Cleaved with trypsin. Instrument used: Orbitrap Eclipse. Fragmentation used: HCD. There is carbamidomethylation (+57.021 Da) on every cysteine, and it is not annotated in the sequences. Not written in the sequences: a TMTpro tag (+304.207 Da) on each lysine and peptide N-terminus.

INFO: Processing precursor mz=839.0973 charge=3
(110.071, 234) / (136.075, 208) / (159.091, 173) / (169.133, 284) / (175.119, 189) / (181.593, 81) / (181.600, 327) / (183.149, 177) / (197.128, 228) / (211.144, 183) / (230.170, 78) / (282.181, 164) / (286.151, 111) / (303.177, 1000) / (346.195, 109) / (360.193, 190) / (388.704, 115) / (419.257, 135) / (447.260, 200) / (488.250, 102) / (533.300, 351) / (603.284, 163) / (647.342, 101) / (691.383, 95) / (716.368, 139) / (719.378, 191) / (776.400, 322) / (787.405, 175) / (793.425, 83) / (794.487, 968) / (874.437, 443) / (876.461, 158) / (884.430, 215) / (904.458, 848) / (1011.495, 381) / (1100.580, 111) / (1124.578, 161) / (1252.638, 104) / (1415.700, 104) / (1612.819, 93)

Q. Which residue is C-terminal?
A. Arginine [R].

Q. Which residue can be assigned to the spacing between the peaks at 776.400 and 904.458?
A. Observed 128.058, residue mass 128.059, matched to glutamine (Q).

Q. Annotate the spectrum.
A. y1 +R = 175.119 | y2 +Q = 303.177 | y5 +GQD = 603.284 | y6 +I = 716.368 | y7 +A = 787.405 | y8 +S = 874.437 | y9 +H = 1011.495 | y10 +L = 1124.578 | y11 +Q = 1252.638 | y12 +Y = 1415.700 | b1 +N = 419.257 | b2 +N = 533.300 | b3 +W = 719.378 | b4 +G = 776.400 | b5 +Q = 904.458 | b7 +PV = 1100.580 | y2-NH3 = 286.151 | a3 = 691.383 | a5 = 876.461 | int PV-CO = 169.133 | int PV = 197.128 | int PVY = 360.193 | int QPVY = 488.250 | immonium H = 110.071 | immonium Y = 136.075 | immonium W = 159.091

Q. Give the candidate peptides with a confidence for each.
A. NNWGQPVYQLHSAIGQDQR (confidence 99%)

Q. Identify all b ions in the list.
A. b1, b2, b3, b4, b5 and b7.

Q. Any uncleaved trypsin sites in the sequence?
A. No missed sites.